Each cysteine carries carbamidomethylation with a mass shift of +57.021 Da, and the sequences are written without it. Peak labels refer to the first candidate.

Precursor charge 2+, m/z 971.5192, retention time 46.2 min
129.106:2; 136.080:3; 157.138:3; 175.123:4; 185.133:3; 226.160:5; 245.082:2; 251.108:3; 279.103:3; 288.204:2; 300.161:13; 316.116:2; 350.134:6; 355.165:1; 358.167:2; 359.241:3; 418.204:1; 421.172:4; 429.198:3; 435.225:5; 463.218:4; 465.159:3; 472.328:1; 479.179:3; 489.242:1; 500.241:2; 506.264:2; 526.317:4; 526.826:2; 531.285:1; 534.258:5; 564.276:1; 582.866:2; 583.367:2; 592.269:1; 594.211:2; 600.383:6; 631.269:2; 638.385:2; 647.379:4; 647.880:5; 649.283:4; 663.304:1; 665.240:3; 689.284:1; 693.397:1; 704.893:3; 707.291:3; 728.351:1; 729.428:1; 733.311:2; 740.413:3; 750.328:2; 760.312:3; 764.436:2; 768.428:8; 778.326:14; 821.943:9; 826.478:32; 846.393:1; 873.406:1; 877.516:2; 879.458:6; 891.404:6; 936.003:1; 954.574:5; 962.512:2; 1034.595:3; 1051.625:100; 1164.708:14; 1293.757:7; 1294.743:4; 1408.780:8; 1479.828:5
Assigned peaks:
m/z 288.204: y(2)
m/z 316.116: internal ADE
m/z 350.134: internal DYA
m/z 359.241: y(3)
m/z 429.198: internal ADEL
m/z 435.225: a(4)
m/z 463.218: b(4)
m/z 465.159: internal DYAD
m/z 472.328: y(4)
m/z 479.179: internal YADE
m/z 506.264: a(5)
m/z 526.317: y(9) 2+
m/z 534.258: b(5)
m/z 600.383: y(5)
m/z 631.269: b(6)-H2O
m/z 647.379: y(11) 2+
m/z 647.880: y(11) 2+ 13C
m/z 649.283: b(6)
m/z 693.397: internal PKPEQL
m/z 704.893: y(12) 2+
m/z 729.428: y(6)
m/z 740.413: y(13) 2+
m/z 750.328: a(7)
m/z 760.312: b(7)-H2O
m/z 778.326: b(7)
m/z 821.943: y(14) 2+
m/z 826.478: y(7)
m/z 873.406: b(8)-H2O
m/z 879.458: y(15) 2+
m/z 891.404: b(8)
m/z 936.003: y(16) 2+
m/z 954.574: y(8)
m/z 962.512: prec-H2O 2+
m/z 1034.595: y(9)-NH3
m/z 1051.625: y(9)
m/z 1164.708: y(10)
m/z 1293.757: y(11)
m/z 1408.780: y(12)
m/z 1479.828: y(13)
Top hit: ALDYADELPKPEQLAIR, 99%
Theoretical neutral mass: 1941.0207 Da
Precursor error: +1.6 ppm
Matched intensity: 75%
Bond coverage: 15 of 16
Protein: E3 SUMO-protein ligase RanBP2 (RANBP2, P49792)
Residues: 1268-1284
Species: Homo sapiens

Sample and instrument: Sample origin: Homo sapiens. Ions fragmented via HCD.